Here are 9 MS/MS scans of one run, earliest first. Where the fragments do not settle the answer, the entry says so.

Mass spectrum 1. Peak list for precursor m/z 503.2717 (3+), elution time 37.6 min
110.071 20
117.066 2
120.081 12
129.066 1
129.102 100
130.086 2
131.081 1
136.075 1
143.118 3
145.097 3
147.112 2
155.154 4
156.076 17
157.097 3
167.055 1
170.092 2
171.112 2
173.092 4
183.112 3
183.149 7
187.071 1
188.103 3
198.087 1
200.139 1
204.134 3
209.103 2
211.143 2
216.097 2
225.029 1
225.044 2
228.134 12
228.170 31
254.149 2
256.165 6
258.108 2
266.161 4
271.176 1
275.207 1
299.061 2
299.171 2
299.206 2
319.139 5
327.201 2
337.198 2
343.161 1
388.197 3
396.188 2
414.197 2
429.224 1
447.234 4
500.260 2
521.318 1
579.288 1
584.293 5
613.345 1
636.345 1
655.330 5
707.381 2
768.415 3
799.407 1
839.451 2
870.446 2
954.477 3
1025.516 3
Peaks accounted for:
| m/z | ion |
|---|---|
| 110.071 | H immonium |
| 228.134 | b2 |
| 954.477 | y7 |
| 839.451 | y6 |
| 327.201 | b3 |
| 299.206 | a3 |
| 200.139 | a2 |
ID: INVGGLN[Deamidated]HEVLWR (very low)

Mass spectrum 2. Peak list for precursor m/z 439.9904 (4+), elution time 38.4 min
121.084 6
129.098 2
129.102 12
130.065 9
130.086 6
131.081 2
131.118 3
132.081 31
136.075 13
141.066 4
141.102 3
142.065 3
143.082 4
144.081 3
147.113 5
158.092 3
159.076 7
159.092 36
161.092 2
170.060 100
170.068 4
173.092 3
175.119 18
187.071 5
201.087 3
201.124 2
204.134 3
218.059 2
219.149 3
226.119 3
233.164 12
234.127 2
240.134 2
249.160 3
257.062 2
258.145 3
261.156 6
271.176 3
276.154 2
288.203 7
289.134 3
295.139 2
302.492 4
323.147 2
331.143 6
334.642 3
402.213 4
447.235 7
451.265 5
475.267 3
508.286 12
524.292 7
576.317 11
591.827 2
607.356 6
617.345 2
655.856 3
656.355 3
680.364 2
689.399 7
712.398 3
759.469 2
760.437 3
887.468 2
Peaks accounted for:
| m/z | ion |
|---|---|
| 159.092 | W immonium |
| 175.119 | y1 |
| 136.075 | Y immonium |
| 508.286 | y4 |
| 288.203 | y2 |
| 447.235 | b3 |
| 524.292 | y12^3+ |
| 607.356 | y5 |
| 451.265 | y3 |
| 656.355 | y10^2+ iso1 |
| 655.856 | y10^2+ |
| 271.176 | y2-NH3 |
| 158.092 | y1-NH3 |
| 712.398 | y11^2+ |
| 475.267 | y11^3+ |
| 591.827 | y9^2+ |
ID: WFLQH[Carbamidomethyl]RPQVGYIR (medium)

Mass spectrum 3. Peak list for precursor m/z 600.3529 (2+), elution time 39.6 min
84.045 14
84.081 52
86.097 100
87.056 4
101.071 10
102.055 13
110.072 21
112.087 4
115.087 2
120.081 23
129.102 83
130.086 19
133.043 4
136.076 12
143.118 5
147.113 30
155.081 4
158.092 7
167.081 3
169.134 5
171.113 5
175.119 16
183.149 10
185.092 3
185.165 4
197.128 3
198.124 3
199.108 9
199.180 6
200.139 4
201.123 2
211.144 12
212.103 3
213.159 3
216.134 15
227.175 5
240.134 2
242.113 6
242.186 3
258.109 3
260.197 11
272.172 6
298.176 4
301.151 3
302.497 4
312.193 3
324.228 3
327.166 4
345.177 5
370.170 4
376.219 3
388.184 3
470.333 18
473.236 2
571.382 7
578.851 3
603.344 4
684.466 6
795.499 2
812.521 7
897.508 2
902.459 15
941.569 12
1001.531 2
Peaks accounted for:
| m/z | ion |
|---|---|
| 86.097 | L/I immonium |
| 129.102 | y1-H2O |
| 84.081 | K-NH3 immonium |
| 147.113 | y1 |
| 130.086 | y1-NH3 |
| 470.333 | y4 |
| 84.045 | E-H2O immonium |
| 102.055 | E immonium |
| 941.569 | y8 |
| 260.197 | y2 |
| 101.071 | Q immonium |
| 812.521 | y7 |
| 571.382 | y5 |
| 684.466 | y6 |
| 242.113 | b2-NH3 |
| 370.170 | b3-H2O |
| 388.184 | b3 |
| 324.228 | internal-PLI |
| 312.193 | internal-LTP |
| 242.186 | y2-H2O |
| 795.499 | y7-NH3 |
ID: [Carbamyl]-SKEQLTPLIK (fairly high)

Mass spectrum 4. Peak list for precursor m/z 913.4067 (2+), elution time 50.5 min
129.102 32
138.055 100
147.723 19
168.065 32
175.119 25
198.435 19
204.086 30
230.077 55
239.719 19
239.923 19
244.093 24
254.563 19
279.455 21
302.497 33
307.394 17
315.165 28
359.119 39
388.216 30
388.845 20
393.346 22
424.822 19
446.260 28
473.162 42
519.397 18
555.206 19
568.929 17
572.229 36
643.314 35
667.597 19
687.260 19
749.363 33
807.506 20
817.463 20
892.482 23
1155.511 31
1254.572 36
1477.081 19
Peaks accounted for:
| m/z | ion |
|---|---|
| 230.077 | b2 |
| 473.162 | b4 |
| 359.119 | b3 |
| 1254.572 | y10 |
| 572.229 | b5 |
| 749.363 | y6 |
| 129.102 | y1-H2O |
| 1155.511 | y9 |
| 315.165 | y2-H2O |
| 446.260 | y3 |
| 555.206 | b5-NH3 |
ID: DNENVVNEYSSELE[Carbamidomethyl]K (medium)

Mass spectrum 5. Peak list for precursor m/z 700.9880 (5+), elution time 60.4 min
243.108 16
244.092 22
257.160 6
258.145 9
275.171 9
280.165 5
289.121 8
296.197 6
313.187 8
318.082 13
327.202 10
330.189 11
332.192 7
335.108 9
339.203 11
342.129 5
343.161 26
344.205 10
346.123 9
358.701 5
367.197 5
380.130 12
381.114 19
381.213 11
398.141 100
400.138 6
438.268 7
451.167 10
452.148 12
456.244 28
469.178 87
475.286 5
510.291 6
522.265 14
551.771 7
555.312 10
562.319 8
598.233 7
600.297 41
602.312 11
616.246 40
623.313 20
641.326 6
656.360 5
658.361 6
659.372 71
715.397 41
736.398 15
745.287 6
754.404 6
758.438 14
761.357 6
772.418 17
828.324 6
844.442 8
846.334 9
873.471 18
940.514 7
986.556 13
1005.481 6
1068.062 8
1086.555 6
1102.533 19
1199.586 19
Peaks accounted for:
| m/z | ion |
|---|---|
| 659.372 | y6 |
| 715.397 | b6 |
| 456.244 | b4-NH3 |
| 873.471 | y8 |
| 758.438 | y7 |
| 986.556 | y9 |
| 339.203 | internal-LPQ |
| 602.312 | b5 |
| 330.189 | y6^2+ |
| 275.171 | y2 |
| 258.145 | y2-NH3 |
| 346.123 | internal-TDE |
| 562.319 | y5 |
| 1068.062 | y19^2+ |
| 438.268 | internal-PQLV |
| 940.514 | b8 |
| 257.160 | y2-H2O |
| 475.286 | y4 |
ID: KKTDELPQLVTLPHPNLH[Carbamidomethyl]GPEILDVPSTVQK (very low); or KKTDELPQLVTLPH[Carbamidomethyl]PNLHGPEILDVPSTVQK (very low)
The site of the modification is ambiguous.

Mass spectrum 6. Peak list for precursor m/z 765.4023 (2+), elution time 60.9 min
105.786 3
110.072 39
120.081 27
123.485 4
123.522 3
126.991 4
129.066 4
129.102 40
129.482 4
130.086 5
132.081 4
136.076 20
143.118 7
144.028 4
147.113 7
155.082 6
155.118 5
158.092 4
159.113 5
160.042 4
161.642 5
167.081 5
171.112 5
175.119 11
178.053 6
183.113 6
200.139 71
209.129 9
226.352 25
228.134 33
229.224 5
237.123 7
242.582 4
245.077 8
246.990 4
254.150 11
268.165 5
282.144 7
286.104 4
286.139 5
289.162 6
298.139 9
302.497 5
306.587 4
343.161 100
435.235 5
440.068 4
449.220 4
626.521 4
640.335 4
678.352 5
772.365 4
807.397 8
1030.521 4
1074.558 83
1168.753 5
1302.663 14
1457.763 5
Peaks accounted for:
| m/z | ion |
|---|---|
| 343.161 | b3 |
| 1074.558 | y10 |
| 200.139 | a2 |
| 228.134 | b2 |
| 136.076 | Y immonium |
| 1302.663 | y12 |
| 175.119 | y1 |
| 807.397 | y7 |
| 143.118 | internal-GL-CO |
| 155.082 | internal-PG |
| 435.235 | y3 |
| 678.352 | y6 |
| 171.112 | internal-GL |
| 268.165 | internal-IPG |
| 158.092 | y1-NH3 |
| 129.066 | b1 |
ID: [Carbamidomethyl]-AVDIPGLEAATPYR (medium)

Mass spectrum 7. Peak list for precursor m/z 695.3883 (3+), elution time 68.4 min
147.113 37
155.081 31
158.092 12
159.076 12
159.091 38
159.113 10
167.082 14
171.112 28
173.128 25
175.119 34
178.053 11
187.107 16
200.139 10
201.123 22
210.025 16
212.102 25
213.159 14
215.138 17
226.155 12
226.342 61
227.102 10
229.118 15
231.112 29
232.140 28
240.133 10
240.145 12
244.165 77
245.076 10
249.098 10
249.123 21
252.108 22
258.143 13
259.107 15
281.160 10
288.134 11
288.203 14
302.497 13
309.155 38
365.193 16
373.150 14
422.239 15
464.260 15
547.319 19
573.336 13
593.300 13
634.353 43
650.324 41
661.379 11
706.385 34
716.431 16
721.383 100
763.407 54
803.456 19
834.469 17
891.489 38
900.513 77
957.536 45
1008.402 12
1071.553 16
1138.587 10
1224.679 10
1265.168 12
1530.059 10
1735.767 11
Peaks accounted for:
| m/z | ion |
|---|---|
| 900.513 | y8 |
| 763.407 | b6 |
| 650.324 | b5 |
| 309.155 | internal-PPN |
| 175.119 | y1 |
| 252.108 | b2 |
| 803.456 | y7 |
| 834.469 | b15^2+ |
| 716.431 | y6 |
| 1071.553 | b9 |
| 365.193 | b3 |
| 464.260 | b4 |
| 422.239 | internal-IPPN |
| 288.203 | y2 |
| 158.092 | y1-NH3 |
| 661.379 | y12^2+ |
| 1224.679 | y11 |
ID: NHLVE[Carbamidomethyl]IPPNLPSSLVELR (medium)

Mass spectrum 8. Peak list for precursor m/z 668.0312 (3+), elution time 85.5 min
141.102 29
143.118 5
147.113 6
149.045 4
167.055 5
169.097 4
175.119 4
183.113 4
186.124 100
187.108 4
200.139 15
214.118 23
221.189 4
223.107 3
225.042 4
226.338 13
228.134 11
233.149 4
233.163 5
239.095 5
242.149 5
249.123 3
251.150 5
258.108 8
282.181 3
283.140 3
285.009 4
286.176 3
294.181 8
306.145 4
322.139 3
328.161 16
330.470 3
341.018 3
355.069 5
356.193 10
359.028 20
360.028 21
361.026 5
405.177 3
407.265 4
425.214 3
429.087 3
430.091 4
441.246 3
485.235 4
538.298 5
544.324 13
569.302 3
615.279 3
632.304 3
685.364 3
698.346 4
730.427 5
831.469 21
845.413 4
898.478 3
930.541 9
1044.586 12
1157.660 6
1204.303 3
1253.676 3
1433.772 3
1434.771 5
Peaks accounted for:
| m/z | ion |
|---|---|
| 186.124 | a2 |
| 214.118 | b2 |
| 831.469 | y7 |
| 328.161 | b3 |
| 200.139 | internal-NL-CO |
| 544.324 | y4 |
| 1044.586 | y9 |
| 228.134 | internal-NL |
| 356.193 | internal-NLQ |
| 930.541 | y8 |
| 258.108 | internal-QE |
| 294.181 | y2 |
| 1157.660 | y10 |
| 147.113 | y1 |
| 242.149 | internal-LQ |
| 1434.771 | y12 iso1 |
| 251.150 | internal-HL |
| 730.427 | y6 |
| 169.097 | internal-SV-H2O |
| 187.108 | internal-SV |
| 407.265 | y3 |
| 485.235 | internal-NLQE |
| 845.413 | b7 |
| 698.346 | b6 |
| 405.177 | internal-QEF |
| 1433.772 | y12 |
| 425.214 | internal-TSVH |
| 441.246 | b4 |
| 569.302 | b5 |
ID: [Carbamidomethyl]-GVNLQEFLNVTSVHLFK (medium)

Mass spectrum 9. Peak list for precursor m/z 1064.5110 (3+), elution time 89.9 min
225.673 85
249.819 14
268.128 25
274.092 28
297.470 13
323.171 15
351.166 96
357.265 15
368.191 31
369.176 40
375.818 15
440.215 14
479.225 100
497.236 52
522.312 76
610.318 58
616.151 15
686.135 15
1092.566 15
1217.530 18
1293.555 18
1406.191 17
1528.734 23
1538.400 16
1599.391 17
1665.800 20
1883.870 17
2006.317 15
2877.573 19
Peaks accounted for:
| m/z | ion |
|---|---|
| 479.225 | b5-H2O |
| 351.166 | b4-H2O |
| 522.312 | y4 |
| 610.318 | b6 |
| 497.236 | b5 |
| 369.176 | b4 |
| 268.128 | b3 |
| 1528.734 | y13 |
| 1665.800 | y14 |
| 1092.566 | y9 |
| 440.215 | internal-PNDL |
ID: IN[Ammonia-loss]GTQIC[Carbamidomethyl]PNDLVAFHDFSSDLENVPHLR (very low)

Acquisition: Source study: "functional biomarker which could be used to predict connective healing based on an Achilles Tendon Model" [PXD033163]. The biological source of the sample is Homo sapiens. Tendon biopsies from patients with acute Achilles tendon rupture taken during surgical repair were profiled by label-free proteomics to find proteins prognostic of good versus poor 1-year patient-reported and functional outcome. The candidate eEF2 was then studied by gene silencing in fibroblasts. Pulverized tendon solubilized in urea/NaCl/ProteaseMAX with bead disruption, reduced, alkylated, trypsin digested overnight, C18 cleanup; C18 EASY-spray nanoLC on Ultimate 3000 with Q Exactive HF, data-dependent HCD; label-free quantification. Conditions of this sample: material: Achilles tendon biopsy; clinical group: acute Achilles tendon rupture; method: C18 nanoLC, Q Exactive HF, data-dependent HCD. Protease used: trypsin. Fragmented by HCD.